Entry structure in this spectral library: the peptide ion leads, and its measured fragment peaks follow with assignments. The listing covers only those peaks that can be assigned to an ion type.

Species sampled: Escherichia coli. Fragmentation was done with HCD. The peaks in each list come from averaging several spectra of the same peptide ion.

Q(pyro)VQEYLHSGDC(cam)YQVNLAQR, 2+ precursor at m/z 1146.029
158.092 96 <y1-NH3>
175.119 373 <y1>
183.113 133 <a2>
211.107 143 <b2>
225.098 138 <internal HS>
240.097 85 <internal QE-H2O>
258.108 482 <internal QE>
303.177 83 <y2>
339.166 893 <b3>
374.215 137 <y3>
468.208 999 <b4>
487.297 91 <y4>
601.340 190 <y5>
631.273 250 <b5>
700.411 119 <y6>
765.845 80 <y13-NH3++>
774.353 290 <y13++>
828.465 101 <y7>
881.416 140 <b7>
912.433 81 <y15++>
968.452 96 <b8>
991.528 91 <y8>
1137.023 97 <p-H2O++>
1151.560 379 <y9>
1323.607 391 <y11>
1410.647 813 <y12>
1547.695 397 <y13>
1660.788 147 <y14>
How sure: 0.99

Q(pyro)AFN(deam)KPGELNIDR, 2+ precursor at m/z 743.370
120.081 143 <imm F>
175.119 197 <y1>
201.123 45 <internal ID-CO>
229.119 50 <internal ID>
244.130 141 <internal N(deam)K>
263.101 32 <internal FN(deam)>
445.172 33 <b4>
457.243 48 <y8++>
521.288 154 <y9++>
555.257 41 <b5-H2O>
630.362 53 <y5>
652.328 31 <y11++>
734.364 90 <p-H2O++>
816.419 74 <y7>
913.473 999 <y8>
How sure: 0.99

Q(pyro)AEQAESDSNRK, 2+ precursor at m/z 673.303
102.055 211 <imm E>
129.102 247 <y1-H2O>
240.098 237 <internal EQ-H2O>
258.107 323 <internal EQ>
312.119 509 <b3>
440.178 753 <b4>
504.288 436 <y4>
509.235 390 <y9-NH3++>
511.214 567 <b5>
619.315 278 <y5>
664.303 688 <p-H2O++>
664.796 632 <p-H2O++ iso1>
706.348 999 <y6>
835.391 859 <y7>
906.427 794 <y8>
How sure: 0.99